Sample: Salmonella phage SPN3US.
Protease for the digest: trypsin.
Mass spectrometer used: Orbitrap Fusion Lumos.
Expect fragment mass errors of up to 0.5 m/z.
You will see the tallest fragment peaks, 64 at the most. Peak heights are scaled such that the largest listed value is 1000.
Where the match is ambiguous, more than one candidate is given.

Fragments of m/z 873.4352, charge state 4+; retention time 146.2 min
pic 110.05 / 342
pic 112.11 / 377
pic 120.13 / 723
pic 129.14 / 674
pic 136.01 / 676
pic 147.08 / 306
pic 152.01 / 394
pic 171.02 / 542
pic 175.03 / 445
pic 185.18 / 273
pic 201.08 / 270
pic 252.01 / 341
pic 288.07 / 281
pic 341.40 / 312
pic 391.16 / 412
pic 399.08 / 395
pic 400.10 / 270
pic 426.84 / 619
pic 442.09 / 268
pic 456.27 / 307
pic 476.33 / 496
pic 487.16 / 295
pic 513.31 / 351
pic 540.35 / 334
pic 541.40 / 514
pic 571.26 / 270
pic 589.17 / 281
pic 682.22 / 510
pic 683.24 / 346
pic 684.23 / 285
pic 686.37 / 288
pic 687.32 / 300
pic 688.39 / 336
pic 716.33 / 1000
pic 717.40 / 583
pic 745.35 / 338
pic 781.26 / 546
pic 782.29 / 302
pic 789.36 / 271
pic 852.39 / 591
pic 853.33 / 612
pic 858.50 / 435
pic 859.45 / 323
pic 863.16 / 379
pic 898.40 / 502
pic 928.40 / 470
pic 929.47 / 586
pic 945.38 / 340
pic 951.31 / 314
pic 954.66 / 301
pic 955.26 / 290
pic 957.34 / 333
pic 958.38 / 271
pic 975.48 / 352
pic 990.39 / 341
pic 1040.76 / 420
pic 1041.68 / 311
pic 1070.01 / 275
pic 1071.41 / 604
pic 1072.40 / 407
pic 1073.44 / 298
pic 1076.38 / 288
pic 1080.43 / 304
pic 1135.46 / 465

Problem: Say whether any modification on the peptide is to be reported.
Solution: Yes, it bears carbamidomethylation on C20.

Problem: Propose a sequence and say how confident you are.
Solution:
1. HNFPDAVAVEMEATAIAHVC(+57.02)HNFNVPFVVVR, confident, 99%

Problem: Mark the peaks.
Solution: 110.05 = immonium H; 120.13 = immonium F; 175.03 = y1; 252.01 = b2; 391.16 = b7²⁺; 399.08 = b3; 426.84 = b8²⁺; 476.33 = b9²⁺; 682.22 = b6; 716.33 = y6; 717.40 = y6 isotope; 781.26 = b7; 782.29 = b7 isotope; 852.39 = b8; 898.40 = y15²⁺; 929.47 = y8; 951.31 = b9; 954.66 = y16²⁺; 990.39 = y17²⁺; 1040.76 = y18²⁺; 1076.38 = y19²⁺ or y9; 1080.43 = b10

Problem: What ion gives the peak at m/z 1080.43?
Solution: The ion b10 accounts for m/z 1080.43: the first 10 residues (HNFPDAVAVE), charge 1+.